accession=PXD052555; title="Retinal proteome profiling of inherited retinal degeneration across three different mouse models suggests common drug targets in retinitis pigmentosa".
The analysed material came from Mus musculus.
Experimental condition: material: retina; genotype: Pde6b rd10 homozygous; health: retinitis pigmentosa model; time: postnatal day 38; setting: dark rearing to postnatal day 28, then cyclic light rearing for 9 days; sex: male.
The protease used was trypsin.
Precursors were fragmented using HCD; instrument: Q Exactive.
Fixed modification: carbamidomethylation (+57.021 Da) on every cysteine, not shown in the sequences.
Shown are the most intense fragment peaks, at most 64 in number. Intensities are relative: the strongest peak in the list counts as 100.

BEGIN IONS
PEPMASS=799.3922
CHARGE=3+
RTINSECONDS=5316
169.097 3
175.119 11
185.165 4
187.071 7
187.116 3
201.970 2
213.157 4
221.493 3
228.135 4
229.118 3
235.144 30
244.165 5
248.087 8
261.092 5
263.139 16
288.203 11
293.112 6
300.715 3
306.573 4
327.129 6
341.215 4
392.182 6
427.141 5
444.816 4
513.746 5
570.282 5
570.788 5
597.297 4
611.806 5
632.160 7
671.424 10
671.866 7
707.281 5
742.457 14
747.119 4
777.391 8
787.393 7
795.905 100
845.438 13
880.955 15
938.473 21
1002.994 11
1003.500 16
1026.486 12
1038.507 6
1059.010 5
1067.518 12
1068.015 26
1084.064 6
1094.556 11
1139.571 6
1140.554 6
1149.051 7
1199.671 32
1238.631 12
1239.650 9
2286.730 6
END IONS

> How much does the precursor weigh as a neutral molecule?
Multiplying (m/z − 1.00728) by 3 gives a neutral mass of 2395.155 Da.

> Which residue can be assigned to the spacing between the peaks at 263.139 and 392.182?
Here the gap is 129.043, a match for glutamate (E) with its residue mass of 129.043.

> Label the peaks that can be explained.
795.905 [y14²⁺] | 235.144 [a2] | 1068.015 [y19²⁺ isotope] | 938.473 [y17²⁺] | 263.139 [b2] | 1003.500 [y18²⁺ isotope] | 880.955 [y16²⁺] | 845.438 [y15²⁺] | 1067.518 [y19²⁺] | 1002.994 [y18²⁺] | 288.203 [y2] | 175.119 [y1] | 187.071 [int(DA)] | 1149.051 [y20²⁺] | 787.393 [y14-NH3²⁺] | 392.182 [b3] | 293.112 [int(YE)] | 1059.010 [y19-NH3²⁺] | 611.806 [y10²⁺] | 707.281 [b6]

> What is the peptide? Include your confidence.
VYEEDAVPGLTPCRFTGSEIR (confidence 99%)